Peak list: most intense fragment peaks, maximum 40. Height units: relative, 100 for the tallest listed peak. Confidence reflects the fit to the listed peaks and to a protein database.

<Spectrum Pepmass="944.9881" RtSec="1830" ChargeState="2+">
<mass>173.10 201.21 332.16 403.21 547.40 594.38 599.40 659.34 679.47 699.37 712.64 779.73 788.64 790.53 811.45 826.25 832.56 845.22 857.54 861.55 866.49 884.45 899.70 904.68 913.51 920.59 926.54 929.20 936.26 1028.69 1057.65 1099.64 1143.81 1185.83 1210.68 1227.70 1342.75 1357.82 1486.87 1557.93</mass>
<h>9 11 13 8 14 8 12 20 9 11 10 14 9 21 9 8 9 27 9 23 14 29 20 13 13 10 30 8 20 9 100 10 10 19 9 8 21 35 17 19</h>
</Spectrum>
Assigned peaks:
173.10,a2
201.21,b2
332.16,b3
403.21,b4
547.40,y5
679.47,y14^2+
779.73,y16^2+
790.53,y8
832.56,b8
845.22,y17^2+
861.55,y9
936.26,precursor-18^2+
1028.69,b10
1057.65,y11
1099.64,b11
1185.83,y12
1210.68,b13-17
1227.70,b13
1342.75,b14
1357.82,y14
1486.87,y15
1557.93,y16
Candidates, best first:
1) SLMAEGDKPVAGADLSSLK: 99%
PTMs: none | Chemical formula: C80H137N21O29S | Theoretical neutral mass: 1887.9612 Da | Share of listed intensity explained: 64% | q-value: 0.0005 | Measured neutral mass: 1887.962 Da | Stretches of unproven order: S1-L2, G6-D7, P9-V10, G12-A13, L15-K19

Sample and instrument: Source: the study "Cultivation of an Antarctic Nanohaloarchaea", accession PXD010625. The sample: run type: fraction series; organism: Candidatus Nanohaloarchaeum antarcticus with Halorubrum lacusprofundi (enrichment co-culture); material: cells (whole cell protein extract); extract: SDS-PAGE gel slice, in-gel trypsin digest; fraction: gel slice 175-315 kDa. Proteolysis was carried out with trypsin. Data acquired on Orbitrap Fusion Lumos. The fragment scans are low resolution (about ±0.5 m/z).